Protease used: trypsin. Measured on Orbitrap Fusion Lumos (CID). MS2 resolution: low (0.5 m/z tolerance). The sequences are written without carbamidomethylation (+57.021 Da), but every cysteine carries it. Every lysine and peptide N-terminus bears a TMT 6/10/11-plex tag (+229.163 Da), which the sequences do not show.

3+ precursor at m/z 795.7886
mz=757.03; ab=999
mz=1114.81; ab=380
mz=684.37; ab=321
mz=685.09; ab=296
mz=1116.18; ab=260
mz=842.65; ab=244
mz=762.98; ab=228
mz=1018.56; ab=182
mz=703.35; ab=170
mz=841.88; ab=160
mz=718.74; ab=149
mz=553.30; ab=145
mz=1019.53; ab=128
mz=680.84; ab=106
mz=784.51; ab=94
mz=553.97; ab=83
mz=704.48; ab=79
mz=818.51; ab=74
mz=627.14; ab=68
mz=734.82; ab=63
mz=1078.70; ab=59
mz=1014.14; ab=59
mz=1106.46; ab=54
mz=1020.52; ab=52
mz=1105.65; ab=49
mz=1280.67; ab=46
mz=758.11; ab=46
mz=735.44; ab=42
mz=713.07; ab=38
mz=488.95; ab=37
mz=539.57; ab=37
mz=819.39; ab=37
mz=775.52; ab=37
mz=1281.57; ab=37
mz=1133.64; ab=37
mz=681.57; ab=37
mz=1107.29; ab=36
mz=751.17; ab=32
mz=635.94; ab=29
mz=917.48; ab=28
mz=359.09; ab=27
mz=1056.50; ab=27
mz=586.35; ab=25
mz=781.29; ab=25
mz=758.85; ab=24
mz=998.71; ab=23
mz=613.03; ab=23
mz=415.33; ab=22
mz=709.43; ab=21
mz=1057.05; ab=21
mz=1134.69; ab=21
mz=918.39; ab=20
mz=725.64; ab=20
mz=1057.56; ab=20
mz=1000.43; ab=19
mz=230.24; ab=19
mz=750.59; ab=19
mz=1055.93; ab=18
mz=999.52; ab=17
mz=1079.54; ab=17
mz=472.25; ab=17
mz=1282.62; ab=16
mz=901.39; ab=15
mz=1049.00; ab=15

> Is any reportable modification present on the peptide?
No.

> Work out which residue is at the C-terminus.
Valine (V)

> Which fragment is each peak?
{"b1": 359.09, "b3++": 415.33, "b2": 472.25, "b4++": 488.95, "b5++": 553.30, "b11+++": 680.84, "b7++": 684.37, "y4": 703.35, "y4 isotope": 704.48, "b12+++": 718.74, "b8++": 734.82, "b13+++": 757.03, "b9++": 784.51, "y5": 818.51, "y5 isotope": 819.39, "b10++": 841.88, "y6": 917.48, "y6 isotope": 918.39, "y13++": 1014.14, "y7": 1018.56, "y7 isotope": 1019.53, "b5": 1105.65, "y8": 1133.64, "y9": 1280.67, "y9 isotope": 1281.57}

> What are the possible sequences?
EIKFEFDTVDKLDV
How sure: high